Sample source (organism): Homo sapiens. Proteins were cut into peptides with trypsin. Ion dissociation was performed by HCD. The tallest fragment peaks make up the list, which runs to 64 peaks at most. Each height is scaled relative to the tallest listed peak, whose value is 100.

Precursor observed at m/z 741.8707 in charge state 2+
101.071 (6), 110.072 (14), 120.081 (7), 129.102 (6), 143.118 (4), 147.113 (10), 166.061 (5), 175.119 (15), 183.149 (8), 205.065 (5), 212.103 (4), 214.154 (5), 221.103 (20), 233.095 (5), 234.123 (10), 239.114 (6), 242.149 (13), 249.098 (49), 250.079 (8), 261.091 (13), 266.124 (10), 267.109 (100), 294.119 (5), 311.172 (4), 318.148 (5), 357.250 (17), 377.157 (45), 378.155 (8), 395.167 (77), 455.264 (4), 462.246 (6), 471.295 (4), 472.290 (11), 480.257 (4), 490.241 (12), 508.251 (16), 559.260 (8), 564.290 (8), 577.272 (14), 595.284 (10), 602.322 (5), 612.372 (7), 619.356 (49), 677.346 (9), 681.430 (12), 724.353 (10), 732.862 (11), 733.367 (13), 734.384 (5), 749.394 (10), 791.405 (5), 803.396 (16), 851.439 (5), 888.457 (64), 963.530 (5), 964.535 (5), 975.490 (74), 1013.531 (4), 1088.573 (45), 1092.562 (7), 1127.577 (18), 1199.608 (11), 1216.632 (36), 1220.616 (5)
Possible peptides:
- EHQISPGDFPSLR - 90%
PTMs: none; Chemical formula: C65H99N19O21; Calculated monoisotopic mass: 1481.7263 Da; Intensity explained: 73%; Backbone bonds with an ion: 10 of 12; Observed mass: 1481.727 Da; Stretches of unproven order: P10-L12
Marked peaks:
101.071 6 immonium Q
110.072 14 immonium H
120.081 7 immonium F
129.102 6 unassigned
143.118 4 unassigned
147.113 10 unassigned
166.061 5 unassigned
175.119 15 y1+
183.149 8 unassigned
205.065 5 unassigned
212.103 4 unassigned
214.154 5 internal QI-CO
221.103 20 unassigned
233.095 5 unassigned
234.123 10 unassigned
239.114 6 a2+
242.149 13 internal QI
249.098 49 b2-H2O+
250.079 8 unassigned
261.091 13 unassigned
266.124 10 internal HQ
267.109 100 b2+
294.119 5 unassigned
311.172 4 unassigned
318.148 5 unassigned
357.250 17 unassigned
377.157 45 b3-H2O+
378.155 8 unassigned
395.167 77 b3+
455.264 4 y4-NH3+
462.246 6 unassigned
471.295 4 unassigned
472.290 11 y4+
480.257 4 a4+
490.241 12 b4-H2O+
508.251 16 b4+
559.260 8 unassigned
564.290 8 unassigned
577.272 14 b5-H2O+
595.284 10 b5+
602.322 5 unassigned
612.372 7 unassigned
619.356 49 y5+
677.346 9 y12++
681.430 12 unassigned
724.353 10 unassigned
732.862 11 precursor-H2O++
733.367 13 precursor-H2O++ isotope
734.384 5 y6+
749.394 10 unassigned
791.405 5 y7+
803.396 16 unassigned
851.439 5 unassigned
888.457 64 y8+
963.530 5 unassigned
964.535 5 unassigned
975.490 74 y9+
1013.531 4 unassigned
1088.573 45 y10+
1092.562 7 unassigned
1127.577 18 unassigned
1199.608 11 y11-NH3+
1216.632 36 y11+
1220.616 5 unassigned